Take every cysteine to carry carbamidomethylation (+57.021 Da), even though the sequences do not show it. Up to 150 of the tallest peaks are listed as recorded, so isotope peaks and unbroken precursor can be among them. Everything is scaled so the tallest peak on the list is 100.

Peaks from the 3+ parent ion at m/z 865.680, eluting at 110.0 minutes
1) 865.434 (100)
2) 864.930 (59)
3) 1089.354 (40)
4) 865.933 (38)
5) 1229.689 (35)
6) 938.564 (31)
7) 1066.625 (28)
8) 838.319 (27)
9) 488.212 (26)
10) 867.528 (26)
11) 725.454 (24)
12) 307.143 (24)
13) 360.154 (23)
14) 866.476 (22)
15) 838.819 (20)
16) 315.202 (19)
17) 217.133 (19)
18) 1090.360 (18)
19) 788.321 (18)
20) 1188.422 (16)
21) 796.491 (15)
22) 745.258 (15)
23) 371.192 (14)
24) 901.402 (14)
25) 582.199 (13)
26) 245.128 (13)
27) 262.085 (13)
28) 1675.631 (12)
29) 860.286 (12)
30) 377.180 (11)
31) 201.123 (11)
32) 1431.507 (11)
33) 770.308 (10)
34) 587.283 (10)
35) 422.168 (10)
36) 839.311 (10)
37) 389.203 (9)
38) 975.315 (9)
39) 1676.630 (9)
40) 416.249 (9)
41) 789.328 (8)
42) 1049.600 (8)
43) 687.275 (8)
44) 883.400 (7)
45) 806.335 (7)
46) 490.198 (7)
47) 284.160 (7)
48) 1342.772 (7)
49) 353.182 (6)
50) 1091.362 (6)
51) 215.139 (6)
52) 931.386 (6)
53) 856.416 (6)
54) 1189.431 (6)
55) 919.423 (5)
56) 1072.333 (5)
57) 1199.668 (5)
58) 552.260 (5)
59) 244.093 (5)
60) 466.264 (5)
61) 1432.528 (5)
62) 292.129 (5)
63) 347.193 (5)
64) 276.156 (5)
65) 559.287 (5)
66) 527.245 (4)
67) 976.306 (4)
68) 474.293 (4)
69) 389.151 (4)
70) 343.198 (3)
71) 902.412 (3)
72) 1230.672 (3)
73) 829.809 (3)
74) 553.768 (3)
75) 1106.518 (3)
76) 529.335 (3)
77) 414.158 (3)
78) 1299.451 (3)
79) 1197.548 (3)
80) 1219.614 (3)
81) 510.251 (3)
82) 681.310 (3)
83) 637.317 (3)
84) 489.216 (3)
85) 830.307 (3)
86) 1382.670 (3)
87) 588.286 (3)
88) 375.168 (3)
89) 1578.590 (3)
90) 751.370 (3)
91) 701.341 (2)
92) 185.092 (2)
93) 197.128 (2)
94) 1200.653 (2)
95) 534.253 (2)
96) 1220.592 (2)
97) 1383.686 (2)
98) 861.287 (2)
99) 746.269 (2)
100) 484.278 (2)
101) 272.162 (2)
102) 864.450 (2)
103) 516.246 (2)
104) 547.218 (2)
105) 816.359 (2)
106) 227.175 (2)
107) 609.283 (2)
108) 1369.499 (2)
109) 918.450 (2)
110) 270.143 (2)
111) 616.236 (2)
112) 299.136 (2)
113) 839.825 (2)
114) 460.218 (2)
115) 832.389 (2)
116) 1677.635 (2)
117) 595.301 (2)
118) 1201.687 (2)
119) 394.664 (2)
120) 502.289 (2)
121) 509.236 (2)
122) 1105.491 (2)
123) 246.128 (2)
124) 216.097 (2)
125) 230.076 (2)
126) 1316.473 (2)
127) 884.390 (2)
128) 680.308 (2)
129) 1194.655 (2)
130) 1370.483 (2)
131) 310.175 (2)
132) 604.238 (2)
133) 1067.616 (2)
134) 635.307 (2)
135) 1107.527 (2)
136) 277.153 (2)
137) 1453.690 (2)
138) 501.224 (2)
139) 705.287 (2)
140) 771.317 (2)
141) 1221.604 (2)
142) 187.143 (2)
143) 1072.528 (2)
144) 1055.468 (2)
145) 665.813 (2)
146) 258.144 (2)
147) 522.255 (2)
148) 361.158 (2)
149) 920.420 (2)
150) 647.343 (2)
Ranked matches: {"TCLDGSATIPFDQVNDDYCDCK at M+1": "90%"}
Modifications: only the fixed ones
Formula: C106H160N28O42S3
Theoretical neutral mass: 2593.0407 Da
Intensity explained: 37%
Bond coverage: 18 of 21
Neutral mass: 2594.018 Da (M+1 peak)
Order taken from the database: T1-C2, S6-A7, C21-K22
Marked peaks: 216.097 (int. GSA); 262.085 (b2+); 307.143 (y2+); 360.154 (int. PFD); 361.158 (int. PFD iso1); 375.168 (b3+); 389.151 (int. CLD); 422.168 (y3+); 488.212 (int. PFDQ); 489.216 (int. PFDQ iso1); 490.198 (b4+); 547.218 (b5+); 582.199 (y4+); 587.283 (int. PFDQV); 588.286 (int. PFDQV iso1); 616.236 (b6-H2O+); 687.275 (b7-H2O+); 705.287 (b7+); 745.258 (y5+); 788.321 (b8-H2O+); 789.328 (b8-H2O+ iso1); 806.335 (b8+); 829.809 (y13-NH3++); 830.307 (y13-NH3++ iso1); 838.319 (y13++); 838.819 (y13++ iso1); 860.286 (y6+); 861.287 (y6+ iso1); 901.402 (b9-H2O+); 902.412 (b9-H2O+ iso1); 919.423 (b9+); 920.420 (b9+ iso1); 975.315 (y7+); 1072.333 (y8-NH3+); 1089.354 (y8+); 1090.360 (y8+ iso1); 1091.362 (y8+ iso2); 1188.422 (y9+); 1189.431 (y9+ iso1); 1299.451 (y10-NH3+); 1316.473 (y10+); 1431.507 (y11+); 1578.590 (y12+); 1675.631 (y13+); 1676.630 (y13+ iso1); 1677.635 (y13+ iso2)

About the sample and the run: Sample: Homo sapiens. Experimental condition: material: cultured cells; medium: RPMI 1640 with 10% fetal calf serum. Fragmentation = HCD.